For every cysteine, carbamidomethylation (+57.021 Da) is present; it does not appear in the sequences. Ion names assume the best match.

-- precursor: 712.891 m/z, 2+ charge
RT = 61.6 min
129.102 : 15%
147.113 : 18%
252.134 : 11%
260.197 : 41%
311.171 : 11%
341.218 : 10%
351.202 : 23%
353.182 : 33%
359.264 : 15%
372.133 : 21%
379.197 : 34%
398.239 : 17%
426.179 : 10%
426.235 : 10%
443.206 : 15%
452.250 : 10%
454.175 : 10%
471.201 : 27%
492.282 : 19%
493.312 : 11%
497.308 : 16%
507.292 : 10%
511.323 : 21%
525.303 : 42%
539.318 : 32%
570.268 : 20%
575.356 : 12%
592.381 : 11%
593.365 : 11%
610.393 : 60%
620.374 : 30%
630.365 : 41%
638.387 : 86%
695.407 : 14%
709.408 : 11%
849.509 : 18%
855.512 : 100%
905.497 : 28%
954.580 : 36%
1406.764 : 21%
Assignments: [(147.113, "y1 +K"), (260.197, "y2 +I"), (630.365, "y5 +PLC"), (855.512, "y7 +PK"), (954.580, "y8 +V"), (372.133, "b3 +CPN"), (471.201, "b4 +V"), (570.268, "b5 +V"), (129.102, "y1-H2O"), (454.175, "b4-NH3"), (443.206, "a4"), (311.171, "int. PNV"), (507.292, "int. PNVVP"), (709.408, "int. PKPLCI")]
Interpretation: CPNVVPKPLCIK
ID confidence: 0.99
Close rivals: n/a
Modifications: only the fixed ones
Chemical formula: C63H109N17O16S2
Calculated mass: 1423.7680 Da
Bonds covered: 6 of 11
Protein match: Allergen Api m 6.03 / Api m 6.04 (P83563)
Termini: one end was not made by the enzyme

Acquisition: The biological material was derived from Apis mellifera. The sample: material: crude venom. Proteolysis was carried out with trypsin. Spectrometer: Q Exactive HF-X.